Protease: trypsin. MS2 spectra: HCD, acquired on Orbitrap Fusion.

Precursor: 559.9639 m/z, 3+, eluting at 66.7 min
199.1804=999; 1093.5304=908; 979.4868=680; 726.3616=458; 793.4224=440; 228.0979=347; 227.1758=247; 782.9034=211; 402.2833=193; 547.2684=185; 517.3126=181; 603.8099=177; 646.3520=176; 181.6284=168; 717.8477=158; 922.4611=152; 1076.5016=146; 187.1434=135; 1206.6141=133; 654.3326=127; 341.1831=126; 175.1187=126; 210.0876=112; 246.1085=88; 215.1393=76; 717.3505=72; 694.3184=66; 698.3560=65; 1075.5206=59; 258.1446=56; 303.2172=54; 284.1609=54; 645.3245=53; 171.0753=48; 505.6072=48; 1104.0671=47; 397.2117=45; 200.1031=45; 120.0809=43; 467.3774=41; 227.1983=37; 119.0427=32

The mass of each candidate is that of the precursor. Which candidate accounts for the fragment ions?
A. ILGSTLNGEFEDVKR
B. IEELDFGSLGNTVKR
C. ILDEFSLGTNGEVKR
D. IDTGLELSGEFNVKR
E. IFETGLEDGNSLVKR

A

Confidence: 0.99
Peak identities:
199.18: a(2)
1093.53: y(9)
979.49: y(8)
726.36: y(13)^2+
793.42: y(6)
228.10: int(GST-H2O)
227.18: b(2)
782.90: y(14)^2+
402.28: y(3)
547.27: y(9)^2+
517.31: y(4)
603.81: y(10)^2+
646.35: y(5)
717.85: y(13)-NH3^2+
922.46: y(7)
1076.50: y(9)-NH3
187.14: int(TL-CO)
1206.61: y(10)
654.33: y(11)^2+
175.12: y(1)
246.11: int(GST)
215.14: int(TL)
717.35: y(13)-H2O^2+
1075.52: y(9)-H2O
258.14: int(LGS)
303.22: y(2)
645.32: y(11)-H2O^2+
397.21: y(6)^2+
120.08: immonium F